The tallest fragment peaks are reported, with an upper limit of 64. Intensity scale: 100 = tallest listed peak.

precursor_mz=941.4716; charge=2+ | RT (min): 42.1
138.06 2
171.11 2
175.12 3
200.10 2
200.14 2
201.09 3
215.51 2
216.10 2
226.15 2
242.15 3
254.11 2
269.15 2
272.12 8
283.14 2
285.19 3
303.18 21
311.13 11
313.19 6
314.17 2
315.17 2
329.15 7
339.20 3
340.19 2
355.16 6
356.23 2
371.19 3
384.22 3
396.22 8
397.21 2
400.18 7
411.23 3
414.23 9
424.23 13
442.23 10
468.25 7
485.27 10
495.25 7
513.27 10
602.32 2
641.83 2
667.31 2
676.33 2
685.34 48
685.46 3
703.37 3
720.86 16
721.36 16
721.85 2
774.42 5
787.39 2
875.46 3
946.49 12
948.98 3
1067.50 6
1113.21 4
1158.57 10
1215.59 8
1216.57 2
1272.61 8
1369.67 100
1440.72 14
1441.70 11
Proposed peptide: EAAGLAPGGPDATATALDGAR
Reliability: almost certain, 99%
PTMs: none
Molecular formula: C78H128N24O30
Calculated mass: 1880.9228 Da
Precursor mass error: +3.1 ppm
Matched intensity: 79%
Cleavages seen: 15 of 20
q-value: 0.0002
Protein's organism: Frankia alni
Observed mass: 1880.929 Da
What each peak is: 175.12 [y1]; 303.18 [y3]; 602.32 [y6]; 703.37 [y7]; 774.42 [y8]; 875.46 [y9]; 946.49 [y10]; 1158.57 [y12]; 1215.59 [y13]; 1272.61 [y14]; 1369.67 [y15]; 685.34 [y15++]; 1440.72 [y16]; 720.86 [y16++]; 201.09 [b2]; 272.12 [b3]; 329.15 [b4]; 442.23 [b5]; 513.27 [b6]; 676.33 [y15-H2O++]; 254.11 [b3-H2O]; 311.13 [b4-H2O]; 424.23 [b5-H2O]; 495.25 [b6-H2O]; 414.23 [a5]; 485.27 [a6]; 171.11 [internal-GL]; 200.10 [internal-AAG]; 242.15 [internal-AGL]; 283.14 [internal-APGG]; 313.19 [internal-AAGL]; 339.20 [internal-GLAP]; 721.36 [y16++ 13C]

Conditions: Sampled organism(s): Frankia alni. Pellets lysed in LDS buffer with bead-beating, short SDS-PAGE, single-band in-gel reduction, iodoacetamide alkylation and trypsin digestion. NanoLC C18 60 min gradient on a Q Exactive HF, Top20 data-dependent acquisition, spectral counting. Sample conditions: strain: ACN14a. The digest was prepared with trypsin. Instrument = Q Exactive HF.